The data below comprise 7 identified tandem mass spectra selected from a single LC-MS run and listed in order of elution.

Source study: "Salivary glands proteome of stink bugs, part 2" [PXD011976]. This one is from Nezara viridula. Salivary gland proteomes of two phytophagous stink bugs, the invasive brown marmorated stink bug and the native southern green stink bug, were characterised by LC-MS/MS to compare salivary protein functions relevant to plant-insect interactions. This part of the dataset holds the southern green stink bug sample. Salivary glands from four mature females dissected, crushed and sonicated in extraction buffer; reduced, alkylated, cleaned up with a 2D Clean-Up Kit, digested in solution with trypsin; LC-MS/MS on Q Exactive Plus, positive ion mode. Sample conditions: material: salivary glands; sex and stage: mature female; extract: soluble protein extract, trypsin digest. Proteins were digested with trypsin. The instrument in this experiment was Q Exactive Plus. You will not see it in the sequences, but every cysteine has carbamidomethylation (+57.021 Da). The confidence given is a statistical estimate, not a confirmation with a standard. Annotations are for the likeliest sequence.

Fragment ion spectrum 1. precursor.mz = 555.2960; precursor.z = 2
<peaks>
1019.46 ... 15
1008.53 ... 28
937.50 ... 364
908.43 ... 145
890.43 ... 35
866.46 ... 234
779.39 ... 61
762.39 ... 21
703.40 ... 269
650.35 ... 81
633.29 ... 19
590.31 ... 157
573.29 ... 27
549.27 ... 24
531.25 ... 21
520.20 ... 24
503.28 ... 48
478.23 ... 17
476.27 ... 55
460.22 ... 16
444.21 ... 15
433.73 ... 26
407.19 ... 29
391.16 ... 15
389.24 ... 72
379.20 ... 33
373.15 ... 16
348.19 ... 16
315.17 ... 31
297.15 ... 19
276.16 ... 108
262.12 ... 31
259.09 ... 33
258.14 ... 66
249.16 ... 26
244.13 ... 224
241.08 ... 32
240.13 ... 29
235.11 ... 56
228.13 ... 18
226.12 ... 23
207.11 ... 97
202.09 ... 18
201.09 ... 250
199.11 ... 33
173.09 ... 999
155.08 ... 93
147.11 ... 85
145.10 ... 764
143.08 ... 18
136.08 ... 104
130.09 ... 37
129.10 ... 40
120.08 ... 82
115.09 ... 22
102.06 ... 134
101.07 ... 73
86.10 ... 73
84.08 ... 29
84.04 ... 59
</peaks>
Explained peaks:
* 147.11 = y1 +K
* 276.16 = y2 +E
* 389.24 = y3 +I
* 476.27 = y4 +S
* 590.31 = y5 +N
* 703.40 = y6 +I
* 866.46 = y7 +Y
* 433.73 = y7++
* 937.50 = y8 +A
* 1008.53 = y9 +A
* 173.09 = b2 +TA
* 244.13 = b3 +A
* 407.19 = b4 +Y
* 129.10 = y1-H2O
* 130.09 = y1-NH3
* 258.14 = y2-H2O
* 573.29 = y5-NH3
* 155.08 = b2-H2O
* 226.12 = b3-H2O
* 145.10 = a2
* 379.20 = a4
* 115.09 = internal-AA-CO
* 143.08 = internal-AA
* 207.11 = internal-AY-CO
* 228.13 = internal-IN
* 235.11 = internal-AY
* 297.15 = internal-INS-H2O
* 315.17 = internal-INS
* 348.19 = internal-AYI
* 444.21 = internal-NSIE
* 478.23 = internal-YINS
* 84.04 = imm E-H2O
* 84.08 = imm K-NH3
* 86.10 = imm L/I
* 102.06 = imm E
* 136.08 = imm Y
Match: TAAYINSIEK
Estimated probability: 99%
Runners-up: nothing close
Theoretical neutral mass: 1108.5764 Da
Error: +0.9 ppm
Likely co-fragmented peptide: AEEEFNIEK (2+), giving b2 201.09, y4 503.28, y5 650.35, y6 779.39, y7 908.43

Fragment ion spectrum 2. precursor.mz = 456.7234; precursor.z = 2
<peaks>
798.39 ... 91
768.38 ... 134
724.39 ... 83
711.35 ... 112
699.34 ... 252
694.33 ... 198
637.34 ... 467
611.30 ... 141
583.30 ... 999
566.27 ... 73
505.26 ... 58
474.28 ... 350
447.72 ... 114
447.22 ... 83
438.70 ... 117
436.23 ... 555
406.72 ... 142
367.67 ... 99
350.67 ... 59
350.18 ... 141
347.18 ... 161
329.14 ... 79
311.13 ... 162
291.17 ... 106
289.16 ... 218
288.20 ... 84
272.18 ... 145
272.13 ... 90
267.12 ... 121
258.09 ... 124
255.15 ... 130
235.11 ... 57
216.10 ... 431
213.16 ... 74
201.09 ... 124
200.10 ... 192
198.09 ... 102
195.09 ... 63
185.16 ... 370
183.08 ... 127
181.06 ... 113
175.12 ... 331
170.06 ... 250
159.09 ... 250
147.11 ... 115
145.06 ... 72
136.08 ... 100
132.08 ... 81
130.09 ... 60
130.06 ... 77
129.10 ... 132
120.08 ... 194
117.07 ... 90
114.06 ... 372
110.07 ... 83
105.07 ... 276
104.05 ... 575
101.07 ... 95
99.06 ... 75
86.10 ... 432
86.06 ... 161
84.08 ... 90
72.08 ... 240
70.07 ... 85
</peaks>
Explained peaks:
* 175.12 = y1 +R
* 288.20 = y2 +L
* 474.28 = y3 +W
* 637.34 = y4 +Y
* 768.38 = y5 +M
* 145.06 = b2 +GS
* 258.09 = b3-H2O
* 117.07 = a2
* 447.72 = p-H2O++
* 86.10 = imm L/I
* 104.05 = imm M
* 136.08 = imm Y
* 159.09 = imm W
Match: GSMYWLR
Estimated probability: 98%
Runners-up: nothing close
Theoretical neutral mass: 911.4324 Da
Error: -0.1 ppm

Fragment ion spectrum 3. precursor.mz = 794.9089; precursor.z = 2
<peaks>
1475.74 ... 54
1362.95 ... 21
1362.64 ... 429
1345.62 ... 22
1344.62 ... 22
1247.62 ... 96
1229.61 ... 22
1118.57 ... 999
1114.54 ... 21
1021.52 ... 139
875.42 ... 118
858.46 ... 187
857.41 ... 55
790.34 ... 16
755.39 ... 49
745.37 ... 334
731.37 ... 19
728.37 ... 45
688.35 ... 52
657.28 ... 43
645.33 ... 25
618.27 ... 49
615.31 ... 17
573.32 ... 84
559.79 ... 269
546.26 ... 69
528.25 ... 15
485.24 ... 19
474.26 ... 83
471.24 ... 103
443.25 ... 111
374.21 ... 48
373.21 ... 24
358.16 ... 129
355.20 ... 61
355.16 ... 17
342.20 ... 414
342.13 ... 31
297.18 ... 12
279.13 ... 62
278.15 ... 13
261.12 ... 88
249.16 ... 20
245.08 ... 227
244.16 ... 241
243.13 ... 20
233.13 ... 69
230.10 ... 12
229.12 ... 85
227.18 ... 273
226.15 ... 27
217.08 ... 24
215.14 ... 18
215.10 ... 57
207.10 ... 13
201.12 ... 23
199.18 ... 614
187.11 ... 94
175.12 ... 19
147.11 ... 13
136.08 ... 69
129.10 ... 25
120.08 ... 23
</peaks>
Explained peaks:
* 147.11 = y1 +K
* 244.16 = y2 +P
* 373.21 = y3 +E
* 474.26 = y4 +T
* 573.32 = y5 +V
* 688.35 = y6 +D
* 745.37 = y7 +G
* 858.46 = y8 +L
* 1021.52 = y9 +Y
* 1118.57 = y10 +P
* 559.79 = y10++
* 1247.62 = y11 +E
* 1362.64 = y12 +D
* 1475.74 = y13 +L
* 227.18 = b2 +IL
* 342.20 = b3 +D
* 471.24 = b4 +E
* 731.37 = b6 +PY
* 129.10 = y1-H2O
* 226.15 = y2-H2O
* 355.20 = y3-H2O
* 1229.61 = y11-H2O
* 615.31 = y11-H2O++
* 1344.62 = y12-H2O
* 1345.62 = y12-NH3
* 199.18 = a2
* 443.25 = a4
* 187.11 = internal-DV-CO
* 201.12 = internal-VT
* 215.10 = internal-DV
* 217.08 = internal-DE-CO
* 229.12 = internal-LD
* 233.13 = internal-PY-CO
* 245.08 = internal-DE
* 261.12 = internal-PY
* 358.16 = internal-LDE
* 374.21 = internal-PYL
* 546.26 = internal-PYLGD
* 645.33 = internal-PYLGDV
* 136.08 = imm Y
Match: ILDEPYLGDVTEPK
Estimated probability: 99%
Runners-up: nothing close
Theoretical neutral mass: 1587.8032 Da
Error: +0.0 ppm

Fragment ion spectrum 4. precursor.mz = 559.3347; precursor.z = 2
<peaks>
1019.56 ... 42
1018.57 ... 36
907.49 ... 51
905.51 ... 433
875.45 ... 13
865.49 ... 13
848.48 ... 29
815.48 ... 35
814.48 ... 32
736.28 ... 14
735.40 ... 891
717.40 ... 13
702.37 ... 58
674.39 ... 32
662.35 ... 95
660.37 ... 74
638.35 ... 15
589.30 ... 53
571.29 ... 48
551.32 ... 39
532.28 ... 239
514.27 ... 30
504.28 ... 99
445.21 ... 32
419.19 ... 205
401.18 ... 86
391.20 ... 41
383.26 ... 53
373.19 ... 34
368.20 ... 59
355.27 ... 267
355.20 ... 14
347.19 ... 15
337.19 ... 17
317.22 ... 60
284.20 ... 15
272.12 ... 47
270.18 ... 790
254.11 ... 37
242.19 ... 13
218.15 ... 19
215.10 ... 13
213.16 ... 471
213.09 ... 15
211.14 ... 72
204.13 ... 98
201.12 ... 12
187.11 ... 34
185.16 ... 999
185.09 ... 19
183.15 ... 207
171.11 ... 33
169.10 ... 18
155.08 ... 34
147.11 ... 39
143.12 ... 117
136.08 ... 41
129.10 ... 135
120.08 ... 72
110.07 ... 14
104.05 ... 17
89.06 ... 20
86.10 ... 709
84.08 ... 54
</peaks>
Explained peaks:
* 204.13 = y2 +KG
* 317.22 = y3 +I
* 551.32 = y5 +SF
* 638.35 = y6 +S
* 735.40 = y7 +P
* 368.20 = y7++
* 848.48 = y8 +I
* 905.51 = y9 +G
* 213.16 = b2 +VI
* 270.18 = b3 +G
* 383.26 = b4 +I
* 187.11 = y2-NH3
* 717.40 = y7-H2O
* 185.16 = a2
* 242.19 = a3
* 355.27 = a4
* 143.12 = internal-IG-CO
* 171.11 = internal-IG
* 183.15 = internal-IP-CO
* 185.09 = internal-PS
* 211.14 = internal-IP
* 254.11 = internal-PSS-H2O
* 272.12 = internal-PSS
* 284.20 = internal-IGI
* 355.20 = internal-GIPS
* 419.19 = internal-PSSF
* 532.28 = internal-PSSFI
* 660.37 = internal-PSSFIK
* 84.08 = imm K-NH3
* 86.10 = imm L/I
* 120.08 = imm F
Match: VIGIPSSFIKG
Estimated probability: 99%
Runners-up: nothing close
Theoretical neutral mass: 1116.6543 Da
Error: +0.5 ppm

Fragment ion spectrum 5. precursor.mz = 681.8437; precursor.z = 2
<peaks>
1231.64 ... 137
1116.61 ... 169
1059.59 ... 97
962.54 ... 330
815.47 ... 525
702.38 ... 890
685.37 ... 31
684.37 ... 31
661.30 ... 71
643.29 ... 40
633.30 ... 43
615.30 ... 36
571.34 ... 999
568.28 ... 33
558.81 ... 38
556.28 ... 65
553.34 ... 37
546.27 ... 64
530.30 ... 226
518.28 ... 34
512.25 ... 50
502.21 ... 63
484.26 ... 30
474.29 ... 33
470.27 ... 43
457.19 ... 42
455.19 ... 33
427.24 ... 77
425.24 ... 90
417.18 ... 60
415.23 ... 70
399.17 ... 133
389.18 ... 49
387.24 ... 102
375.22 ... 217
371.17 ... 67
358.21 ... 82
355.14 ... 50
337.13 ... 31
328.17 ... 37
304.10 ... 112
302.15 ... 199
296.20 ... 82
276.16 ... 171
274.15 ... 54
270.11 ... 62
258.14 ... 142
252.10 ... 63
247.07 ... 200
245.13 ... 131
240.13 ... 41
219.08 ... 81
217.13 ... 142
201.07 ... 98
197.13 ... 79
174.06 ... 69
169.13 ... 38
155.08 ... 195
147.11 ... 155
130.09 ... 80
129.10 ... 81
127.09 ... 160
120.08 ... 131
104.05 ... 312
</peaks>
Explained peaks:
* 147.11 = y1 +K
* 276.16 = y2 +E
* 375.22 = y3 +V
* 474.29 = y4 +V
* 571.34 = y5 +P
* 702.38 = y6 +M
* 815.47 = y7 +L
* 962.54 = y8 +F
* 1059.59 = y9 +P
* 530.30 = y9++
* 1116.61 = y10 +G
* 558.81 = y10++
* 1231.64 = y11 +D
* 247.07 = b2 +MD
* 304.10 = b3 +G
* 661.30 = b6 +PFL
* 129.10 = y1-H2O
* 130.09 = y1-NH3
* 258.14 = y2-H2O
* 553.34 = y5-H2O
* 684.37 = y6-H2O
* 643.29 = b6-H2O
* 219.08 = a2
* 633.30 = a6
* 127.09 = internal-GP-CO
* 155.08 = internal-GP
* 169.13 = internal-PV-CO
* 197.13 = internal-PV
* 217.13 = internal-PF-CO
* 245.13 = internal-PF
* 270.11 = internal-DGP
* 296.20 = internal-PVV
* 302.15 = internal-GPF
* 328.17 = internal-MPV
* 358.21 = internal-PFL
* 415.23 = internal-GPFL
* 417.18 = internal-DGPF
* 425.24 = internal-PVVE
* 427.24 = internal-MPVV
* 104.05 = imm M
* 120.08 = imm F
Match: MDGPFLMPVVEK
Estimated probability: 99%
Runners-up: nothing close
Theoretical neutral mass: 1361.6723 Da
Error: +0.4 ppm

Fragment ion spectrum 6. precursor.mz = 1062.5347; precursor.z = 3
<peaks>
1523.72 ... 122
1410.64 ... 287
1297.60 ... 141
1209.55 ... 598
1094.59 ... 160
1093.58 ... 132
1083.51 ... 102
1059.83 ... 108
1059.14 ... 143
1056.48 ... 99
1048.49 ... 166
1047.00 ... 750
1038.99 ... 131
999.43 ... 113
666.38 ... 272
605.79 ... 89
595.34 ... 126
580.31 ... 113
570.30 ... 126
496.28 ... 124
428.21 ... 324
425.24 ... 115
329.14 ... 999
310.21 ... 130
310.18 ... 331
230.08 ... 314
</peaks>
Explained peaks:
* 310.18 = y2 +YK
* 580.31 = y5 +GNV
* 999.43 = y9
* 1209.55 = y11 +PL
* 1410.64 = y13 +NS
* 1523.72 = y14 +L
* 1047.00 = y19++
* 230.08 = b2 +ND
* 329.14 = b3 +V
* 428.21 = b4 +V
* 1093.58 = b11
* 310.21 = internal-VPL
* 425.24 = internal-PLVD
* 496.28 = internal-PLVDA
* 595.34 = internal-PLVDAV
Match: NDVVPLVDAVAPPDFILNSPLGCSDGNVYK
Estimated probability: 90%
Runners-up: nothing close
Theoretical neutral mass: 3184.5751 Da
Error: +2.3 ppm

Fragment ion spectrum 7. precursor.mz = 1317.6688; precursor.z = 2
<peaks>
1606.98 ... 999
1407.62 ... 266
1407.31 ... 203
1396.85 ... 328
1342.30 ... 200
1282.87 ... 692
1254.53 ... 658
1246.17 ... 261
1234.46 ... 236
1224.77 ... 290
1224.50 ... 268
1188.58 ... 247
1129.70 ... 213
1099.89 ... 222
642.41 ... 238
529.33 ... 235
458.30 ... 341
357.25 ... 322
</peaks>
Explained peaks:
* 357.25 = y3 +PIK
* 458.30 = y4 +T
* 529.33 = y5 +A
* 642.41 = y6 +L
* 1396.85 = y13
* 1606.98 = y15 +PI
Match: DYYENNDNPINDISILVLATPIK
Estimated probability: 90%
Runners-up: nothing close
Theoretical neutral mass: 2633.3225 Da
Error: +0.2 ppm